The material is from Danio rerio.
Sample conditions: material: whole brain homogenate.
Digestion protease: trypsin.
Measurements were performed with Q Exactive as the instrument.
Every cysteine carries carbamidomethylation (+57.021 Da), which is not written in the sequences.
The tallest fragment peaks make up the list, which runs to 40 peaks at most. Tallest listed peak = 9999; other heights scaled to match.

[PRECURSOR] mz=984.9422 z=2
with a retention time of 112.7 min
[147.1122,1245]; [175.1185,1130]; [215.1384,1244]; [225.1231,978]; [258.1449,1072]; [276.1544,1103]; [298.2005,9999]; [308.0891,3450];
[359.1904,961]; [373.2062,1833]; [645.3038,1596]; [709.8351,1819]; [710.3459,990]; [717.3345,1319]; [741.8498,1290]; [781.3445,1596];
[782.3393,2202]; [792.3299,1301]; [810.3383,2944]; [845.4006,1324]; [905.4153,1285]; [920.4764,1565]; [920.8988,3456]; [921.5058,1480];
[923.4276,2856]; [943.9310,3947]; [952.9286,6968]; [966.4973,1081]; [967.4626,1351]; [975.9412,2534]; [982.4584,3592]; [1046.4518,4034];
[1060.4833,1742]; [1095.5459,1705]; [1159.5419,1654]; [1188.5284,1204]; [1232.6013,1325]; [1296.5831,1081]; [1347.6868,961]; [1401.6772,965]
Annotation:
147.1122 y1+ +K
276.1544 y2+ +E
781.3445 y6+
1046.4518 y8+ +HQ
1159.5419 y9+ +I
1296.5831 y10+ +H
741.8498 y11++ +W
810.3383 b6+
923.4276 b7+ +I
1060.4833 b8+ +H
1188.5284 b9+ +Q
645.3038 b10++ +T
258.1449 y2-H2O+
359.1904 y3-CH4SO+
717.3345 y6-CH4SO+
845.4006 y7-CH4SO+
982.4584 y8-CH4SO+
1095.5459 y9-CH4SO+
1232.6013 y10-CH4SO+
225.1231 b2-H2O+
792.3299 b6-H2O+
905.4153 b7-H2O+
215.1384 a2+
782.3393 a6+
975.9412 precursor-H2O++
Candidate sequences:
1. ELEDWHIHQTEQM[Oxidation]EK - near certain
Calculated mass: 1967.8683 Da
Error: +0.8 ppm
Matched intensity: 51%
Backbone bonds with an ion: 9 of 14
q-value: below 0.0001
Source protein: Clathrin light chain (cltb, A0A286Y9F1)
Position in protein: 132-146
Species: Danio rerio
Measured neutral mass: 1967.870 Da
Order taken from the database: E1-D4, E11-M13